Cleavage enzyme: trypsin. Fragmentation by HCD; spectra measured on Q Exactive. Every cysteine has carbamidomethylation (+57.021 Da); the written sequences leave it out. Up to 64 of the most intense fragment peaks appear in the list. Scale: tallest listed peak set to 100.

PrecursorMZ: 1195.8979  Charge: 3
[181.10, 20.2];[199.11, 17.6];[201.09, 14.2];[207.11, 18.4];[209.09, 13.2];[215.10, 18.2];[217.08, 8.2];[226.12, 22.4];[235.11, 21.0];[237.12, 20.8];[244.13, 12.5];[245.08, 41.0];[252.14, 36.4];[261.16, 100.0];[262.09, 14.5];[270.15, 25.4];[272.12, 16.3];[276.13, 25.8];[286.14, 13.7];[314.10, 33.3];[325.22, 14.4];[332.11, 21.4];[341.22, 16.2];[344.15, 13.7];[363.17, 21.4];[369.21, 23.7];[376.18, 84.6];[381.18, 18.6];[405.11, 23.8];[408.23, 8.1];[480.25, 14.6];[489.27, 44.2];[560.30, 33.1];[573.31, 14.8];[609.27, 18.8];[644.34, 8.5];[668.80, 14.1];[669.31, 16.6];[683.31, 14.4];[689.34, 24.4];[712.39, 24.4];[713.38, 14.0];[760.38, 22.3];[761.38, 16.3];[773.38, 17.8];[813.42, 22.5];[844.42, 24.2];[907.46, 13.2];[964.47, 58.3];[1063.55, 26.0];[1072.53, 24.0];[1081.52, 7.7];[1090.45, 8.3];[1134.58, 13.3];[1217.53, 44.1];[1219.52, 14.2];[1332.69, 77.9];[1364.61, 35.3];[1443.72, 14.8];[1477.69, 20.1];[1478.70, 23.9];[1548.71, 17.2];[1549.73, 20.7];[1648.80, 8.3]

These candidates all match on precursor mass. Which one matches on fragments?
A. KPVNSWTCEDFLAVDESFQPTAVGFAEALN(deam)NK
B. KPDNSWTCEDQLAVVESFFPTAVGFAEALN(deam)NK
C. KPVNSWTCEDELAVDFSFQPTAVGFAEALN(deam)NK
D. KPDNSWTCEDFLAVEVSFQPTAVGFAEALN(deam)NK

Best fit: A
b and y ions with a match: 19 for A, 11 for B, 16 for C and 11 for D.

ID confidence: 0.98
Fragment matches:
m/z 261.16: y2
m/z 376.18: y3
m/z 489.27: y4
m/z 560.30: y5
m/z 689.34: y6
m/z 760.38: y7
m/z 907.46: y8
m/z 964.47: y9
m/z 1063.55: y10
m/z 1134.58: y11
m/z 1332.69: y13
m/z 325.22: b3
m/z 712.39: b6
m/z 813.42: b7
m/z 1217.53: b10
m/z 609.27: b10²⁺
m/z 1364.61: b11
m/z 1477.69: b12
m/z 1548.71: b13
m/z 244.13: y2-NH3
m/z 1443.72: y14-NH3
m/z 181.10: PT-H2O internal
m/z 199.11: PT internal
m/z 201.09: AE internal
m/z 207.11: SF-CO internal
m/z 215.10: VD internal
m/z 217.08: ES internal
m/z 226.12: QP internal
m/z 235.11: SF internal
m/z 245.08: ED internal
m/z 252.14: PTA-H2O internal
m/z 262.09: TC internal
m/z 270.15: PTA internal
m/z 272.12: AEA internal
m/z 276.13: FQ internal
m/z 286.14: AVD internal
m/z 314.10: DES-H2O internal
m/z 332.11: DES internal
m/z 344.15: VDE internal
m/z 363.17: SFQ internal
m/z 369.21: PTAV internal
m/z 405.11: CED internal
m/z 573.31: PTAVGF internal